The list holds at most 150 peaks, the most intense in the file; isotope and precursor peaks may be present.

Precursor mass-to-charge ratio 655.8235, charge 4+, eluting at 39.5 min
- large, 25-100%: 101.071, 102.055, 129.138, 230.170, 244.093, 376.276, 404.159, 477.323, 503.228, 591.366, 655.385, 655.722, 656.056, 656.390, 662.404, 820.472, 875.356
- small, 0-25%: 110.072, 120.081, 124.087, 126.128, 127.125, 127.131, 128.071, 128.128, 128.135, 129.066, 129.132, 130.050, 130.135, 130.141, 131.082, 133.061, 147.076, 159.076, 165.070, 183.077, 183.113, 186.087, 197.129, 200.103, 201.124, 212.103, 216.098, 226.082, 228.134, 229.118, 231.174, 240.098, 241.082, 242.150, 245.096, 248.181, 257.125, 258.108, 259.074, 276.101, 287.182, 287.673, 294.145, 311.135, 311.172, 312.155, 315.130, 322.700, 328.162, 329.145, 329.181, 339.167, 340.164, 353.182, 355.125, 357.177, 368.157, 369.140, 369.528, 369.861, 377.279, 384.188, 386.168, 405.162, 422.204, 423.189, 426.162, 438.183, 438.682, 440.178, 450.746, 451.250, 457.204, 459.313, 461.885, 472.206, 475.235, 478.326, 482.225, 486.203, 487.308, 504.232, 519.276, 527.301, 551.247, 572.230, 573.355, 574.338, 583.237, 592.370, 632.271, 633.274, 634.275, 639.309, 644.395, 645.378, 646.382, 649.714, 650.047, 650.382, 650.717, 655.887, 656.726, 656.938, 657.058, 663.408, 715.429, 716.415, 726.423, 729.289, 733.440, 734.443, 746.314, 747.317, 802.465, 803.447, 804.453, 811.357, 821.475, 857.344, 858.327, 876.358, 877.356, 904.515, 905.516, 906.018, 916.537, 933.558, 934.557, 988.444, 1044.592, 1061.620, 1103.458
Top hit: M(ox)QQVENELDQAQEQLSAANTK(tmt) [confident]
Modified residues: oxidation on M1 and a TMT 6/10/11-plex tag on K21 | Molecular formula: C104[13C]4H179N30[15N]O42S | Mass error: -0.0 ppm | Protein: Tropomyosin (A4URH3) | Location: 50-70 | Residues whose order the peaks leave open: M1-Q2, Q10-E13
Annotation:
Q immonium 101.07
E immonium 102.06
reporter ion 126.13
reporter ion 127.13
reporter ion 127.13
reporter ion 128.13
reporter ion 128.14
reporter ion 129.13
reporter ion 129.14
reporter ion 130.14
reporter ion 130.14
internal-SA-CO 131.08
internal-SA 159.08
internal-LS-H2O 183.11
internal-AN 186.09
internal-QA 200.10
internal-LS 201.12
b(2)-CH4SO 212.10
internal-NT 216.10
internal-EN-H2O 226.08
internal-QV 228.13
internal-VE 229.12
tag ion 230.17
tag ion+i 231.17
internal-QE-H2O 240.10
internal-QL 242.15
internal-EN 244.09
internal-EN+i 245.10
internal-QQ 257.13
internal-QE 258.11
b(2)-NH3 259.07
b(2) 276.10
y(3)-H2O(2+) 287.18
y(3)-NH3(2+) 287.67
internal-AQE-H2O 311.14
internal-QLS-H2O 311.17
internal-DQA 315.13
y(4)-H2O(2+) 322.70
internal-QAQ 328.16
internal-AQE 329.15
internal-QLS 329.18
internal-QVE-H2O 339.17
b(3)-CH4SO 340.16
internal-QVE 357.18
internal-QEQ-H2O 368.16
y(1) 376.28
y(1)+i 377.28
internal-QEQ 386.17
b(3) 404.16
b(3)+i 405.16
internal-QAQE 457.20
y(2)-H2O 459.31
internal-VENE 472.21
a(4) 475.24
y(2) 477.32
y(2)+i 478.33
b(4)-NH3 486.20
b(4) 503.23
b(4)+i 504.23
y(3)-H2O 573.36
y(3)-NH3 574.34
y(3) 591.37
y(3)+i 592.37
b(5) 632.27
b(5)+i 633.27
b(5)+2i 634.28
y(4)-H2O 644.40
y(4)-NH3 645.38
y(4)-NH3+i 646.38
y(4) 662.40
y(4)+i 663.41
y(5)-H2O 715.43
y(5)-NH3 716.42
b(6)-NH3 729.29
y(5) 733.44
y(5)+i 734.44
b(6) 746.31
b(6)+i 747.32
y(6)-H2O 802.47
y(6)-NH3 803.45
y(6)-NH3+i 804.45
b(7)-CH4SO 811.36
y(6) 820.47
y(6)+i 821.48
b(7)-H2O 857.34
b(7)-NH3 858.33
b(7) 875.36
b(7)+i 876.36
b(7)+2i 877.36
y(7)-NH3 916.54
y(7) 933.56
y(7)+i 934.56
b(8) 988.44
y(8)-NH3 1044.59
y(8) 1061.62
b(9) 1103.46

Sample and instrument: The sample material stems from Eriocheir sinensis. Conditions of this sample: material: androgenic gland. Peptides were generated by digestion with trypsin. Instrument used: Q Exactive HF. Fragmentation used: HCD.